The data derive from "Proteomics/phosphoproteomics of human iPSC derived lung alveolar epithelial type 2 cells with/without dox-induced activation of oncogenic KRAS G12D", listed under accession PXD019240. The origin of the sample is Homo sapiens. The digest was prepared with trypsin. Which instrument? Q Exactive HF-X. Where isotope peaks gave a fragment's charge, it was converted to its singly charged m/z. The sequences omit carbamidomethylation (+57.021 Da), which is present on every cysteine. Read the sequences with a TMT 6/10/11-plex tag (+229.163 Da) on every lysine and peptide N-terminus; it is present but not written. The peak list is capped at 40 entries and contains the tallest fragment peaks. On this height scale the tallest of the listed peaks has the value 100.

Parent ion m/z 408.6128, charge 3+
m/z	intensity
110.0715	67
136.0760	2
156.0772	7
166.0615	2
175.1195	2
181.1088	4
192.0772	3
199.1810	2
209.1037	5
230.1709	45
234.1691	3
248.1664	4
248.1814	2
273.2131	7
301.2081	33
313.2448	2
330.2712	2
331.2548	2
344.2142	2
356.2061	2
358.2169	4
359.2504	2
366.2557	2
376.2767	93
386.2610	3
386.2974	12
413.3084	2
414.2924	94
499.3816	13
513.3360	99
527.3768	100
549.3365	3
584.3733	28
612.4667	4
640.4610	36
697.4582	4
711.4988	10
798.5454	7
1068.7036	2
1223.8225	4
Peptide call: ALLLAHK
Estimated probability: 99%
Formula: C52[13C]8H104N12[15N]2O12; Precursor mass error: -0.1 ppm; Matched intensity: 92%; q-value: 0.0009; Protein: Protein timeless homolog (TIMELESS, Q9UNS1); Taxon: Homo sapiens; Neutral mass: 1222.817 Da
Labelled peaks:
110.0715	67	immonium H
136.0760	2	unassigned
156.0772	7	unassigned
166.0615	2	unassigned
175.1195	2	unassigned
181.1088	4	int(AH-CO)
192.0772	3	unassigned
199.1810	2	unassigned
209.1037	5	int(AH)
230.1709	45	intact tag
234.1691	3	unassigned
248.1664	4	unassigned
248.1814	2	unassigned
273.2131	7	a1+
301.2081	33	b1+
313.2448	2	unassigned
330.2712	2	unassigned
331.2548	2	unassigned
344.2142	2	unassigned
356.2061	2	unassigned
358.2169	4	unassigned
359.2504	2	y1-NH3+
366.2557	2	unassigned
376.2767	93	y1+
386.2610	3	unassigned
386.2974	12	a2+
413.3084	2	unassigned
414.2924	94	b2+
499.3816	13	a3+
513.3360	99	y2+
527.3768	100	b3+
549.3365	3	unassigned
584.3733	28	y3+
612.4667	4	a4+
640.4610	36	b4+
697.4582	4	y4+
711.4988	10	b5+
798.5454	7	unassigned
1068.7036	2	unassigned
1223.8225	4	p+